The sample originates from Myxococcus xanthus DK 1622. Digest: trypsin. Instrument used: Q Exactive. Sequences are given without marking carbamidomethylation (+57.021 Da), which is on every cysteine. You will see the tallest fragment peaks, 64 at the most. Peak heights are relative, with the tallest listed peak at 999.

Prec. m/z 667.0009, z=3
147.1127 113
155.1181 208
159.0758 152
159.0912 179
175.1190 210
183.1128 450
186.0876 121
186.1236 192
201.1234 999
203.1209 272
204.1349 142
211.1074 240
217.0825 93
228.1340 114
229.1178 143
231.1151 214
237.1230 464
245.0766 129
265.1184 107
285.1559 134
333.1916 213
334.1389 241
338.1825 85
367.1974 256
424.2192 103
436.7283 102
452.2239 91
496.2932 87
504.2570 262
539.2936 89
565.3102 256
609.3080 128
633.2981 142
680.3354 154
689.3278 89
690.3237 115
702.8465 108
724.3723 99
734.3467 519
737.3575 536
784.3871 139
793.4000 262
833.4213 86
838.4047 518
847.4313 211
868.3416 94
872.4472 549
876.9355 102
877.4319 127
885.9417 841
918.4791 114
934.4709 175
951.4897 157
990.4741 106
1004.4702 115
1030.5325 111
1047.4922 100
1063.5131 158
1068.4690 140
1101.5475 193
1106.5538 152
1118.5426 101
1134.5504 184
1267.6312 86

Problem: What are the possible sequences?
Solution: EVGQGRPIDEALTEHYGK [high]

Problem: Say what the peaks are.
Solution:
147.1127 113 y1
155.1181 208 n/a
159.0758 152 n/a
159.0912 179 n/a
175.1190 210 n/a
183.1128 450 n/a
186.0876 121 internal GQ
186.1236 192 y2-H2O
201.1234 999 a2
203.1209 272 n/a
204.1349 142 y2
211.1074 240 b2-H2O
217.0825 93 internal DE-CO
228.1340 114 n/a
229.1178 143 b2
231.1151 214 n/a
237.1230 464 n/a
245.0766 129 internal DE
265.1184 107 n/a
285.1559 134 internal VGQ
333.1916 213 n/a
334.1389 241 n/a
338.1825 85 n/a
367.1974 256 y3
424.2192 103 y7²⁺
436.7283 102 n/a
452.2239 91 n/a
496.2932 87 n/a
504.2570 262 y4
539.2936 89 n/a
565.3102 256 n/a
609.3080 128 b6-H2O
633.2981 142 y5
680.3354 154 n/a
689.3278 89 n/a
690.3237 115 n/a
702.8465 108 n/a
724.3723 99 b7
734.3467 519 y6
737.3575 536 n/a
784.3871 139 n/a
793.4000 262 y14²⁺
833.4213 86 n/a
838.4047 518 n/a
847.4313 211 y7
868.3416 94 n/a
872.4472 549 n/a
876.9355 102 y16-H2O²⁺
877.4319 127 y16-NH3²⁺
885.9417 841 y16²⁺
918.4791 114 n/a
934.4709 175 b9-H2O
951.4897 157 n/a
990.4741 106 n/a
1004.4702 115 n/a
1030.5325 111 n/a
1047.4922 100 n/a
1063.5131 158 b10-H2O
1068.4690 140 n/a
1101.5475 193 n/a
1106.5538 152 n/a
1118.5426 101 n/a
1134.5504 184 b11-H2O
1267.6312 86 n/a

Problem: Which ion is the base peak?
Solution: At m/z 201.1234 the ion is a2, which denotes the first 2 residues (EV), charge 1+, minus CO.

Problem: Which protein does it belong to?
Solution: Peptidase MA-like domain-containing protein (MXAN_5875, Q1D011), residues 439 to 456.